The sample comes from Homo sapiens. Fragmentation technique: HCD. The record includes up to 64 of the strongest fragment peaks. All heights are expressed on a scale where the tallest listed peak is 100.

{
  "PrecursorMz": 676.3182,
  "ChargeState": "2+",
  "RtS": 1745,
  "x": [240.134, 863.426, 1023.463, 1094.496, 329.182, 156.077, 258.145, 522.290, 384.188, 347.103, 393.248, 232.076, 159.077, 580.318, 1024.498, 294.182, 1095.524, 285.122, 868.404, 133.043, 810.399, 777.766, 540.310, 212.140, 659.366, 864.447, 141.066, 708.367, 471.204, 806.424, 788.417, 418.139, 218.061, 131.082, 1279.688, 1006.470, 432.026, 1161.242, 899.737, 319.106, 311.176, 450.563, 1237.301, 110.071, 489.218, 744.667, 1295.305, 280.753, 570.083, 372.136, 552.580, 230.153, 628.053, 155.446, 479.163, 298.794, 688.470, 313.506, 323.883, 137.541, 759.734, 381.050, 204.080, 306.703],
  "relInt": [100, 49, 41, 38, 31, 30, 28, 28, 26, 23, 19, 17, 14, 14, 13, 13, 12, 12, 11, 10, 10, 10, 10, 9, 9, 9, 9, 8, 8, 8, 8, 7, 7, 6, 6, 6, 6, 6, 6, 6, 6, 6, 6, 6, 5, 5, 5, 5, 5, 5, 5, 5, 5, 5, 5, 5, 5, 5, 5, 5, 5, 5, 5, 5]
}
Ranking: {"GTVAC[Carbamidomethyl]GEPPVVEH": "confident"}
Modified residues: carbamidomethylation on C5
Molecular formula: C57H90N16O20S
Theoretical neutral mass: 1350.6238 Da
Intensity explained: 69%
Backbone bonds with an ion: 8 of 12
From protein: Aggrecan core protein (ACAN, P16112)
Protein positions: 2443-2455
Labelled peaks:
156.077 → y1
285.122 → y2
384.188 → y3
580.318 → y5
863.426 → y8
1023.463 → y9
1094.496 → y10
159.077 → b2
258.145 → b3
329.182 → b4
489.218 → b5
141.066 → b2-H2O
240.134 → b3-H2O
311.176 → b4-H2O
471.204 → b5-H2O
131.082 → a2
230.153 → a3
204.080 → internal AC[Carbamidomethyl]-CO
218.061 → internal C[Carbamidomethyl]G
232.076 → internal AC[Carbamidomethyl]
294.182 → internal PPV
347.103 → internal C[Carbamidomethyl]GE
393.248 → internal PPVV
418.139 → internal AC[Carbamidomethyl]GE
522.290 → internal PPVVE
110.071 → immonium H
133.043 → immonium C(cam)